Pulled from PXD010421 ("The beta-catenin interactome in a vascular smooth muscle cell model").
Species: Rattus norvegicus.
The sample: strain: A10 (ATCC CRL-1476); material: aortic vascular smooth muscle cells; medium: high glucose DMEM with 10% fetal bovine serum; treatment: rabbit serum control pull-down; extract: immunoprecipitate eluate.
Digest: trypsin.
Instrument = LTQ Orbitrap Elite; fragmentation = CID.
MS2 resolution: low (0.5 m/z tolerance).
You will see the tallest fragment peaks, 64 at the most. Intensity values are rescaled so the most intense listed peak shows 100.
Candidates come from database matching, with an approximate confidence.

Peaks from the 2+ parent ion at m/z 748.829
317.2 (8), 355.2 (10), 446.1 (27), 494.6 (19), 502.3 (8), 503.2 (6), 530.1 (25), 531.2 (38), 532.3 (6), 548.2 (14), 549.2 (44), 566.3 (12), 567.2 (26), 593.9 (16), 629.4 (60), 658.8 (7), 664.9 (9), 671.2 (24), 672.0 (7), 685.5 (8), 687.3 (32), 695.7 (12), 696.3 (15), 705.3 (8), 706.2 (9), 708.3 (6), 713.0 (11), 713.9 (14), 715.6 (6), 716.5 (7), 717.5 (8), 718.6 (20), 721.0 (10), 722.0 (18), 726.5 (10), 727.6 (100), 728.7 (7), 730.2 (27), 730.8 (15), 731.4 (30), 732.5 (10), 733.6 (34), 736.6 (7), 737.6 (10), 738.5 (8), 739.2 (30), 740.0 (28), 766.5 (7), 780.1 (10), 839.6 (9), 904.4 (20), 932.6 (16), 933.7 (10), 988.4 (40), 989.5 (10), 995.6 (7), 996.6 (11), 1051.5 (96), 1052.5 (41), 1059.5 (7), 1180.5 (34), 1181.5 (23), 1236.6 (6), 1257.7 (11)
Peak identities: 502.3 is y4, 1051.5 is y8, 1180.5 is y9 +E, 317.2 is b2 +(cam)-VC(cam), 446.1 is b3 +E, 995.6 is b7, 1236.6 is b9 +QL, 1052.5 is y8 isotope, 1181.5 is y9 isotope
Rank 1: (cam)-VC(cam)EPC(cam)YEQLNK
Probability correct: 0.85
Formula: C62H97N17O22S2; Calculated monoisotopic mass: 1495.6436 Da; Backbone bonds with an ion: 4 of 10; Species: Rattus norvegicus; Measured neutral mass: 1495.643 Da; Order not fixed by the main ion series: V1-C2, P4-E7, Q8-L9, N10-K11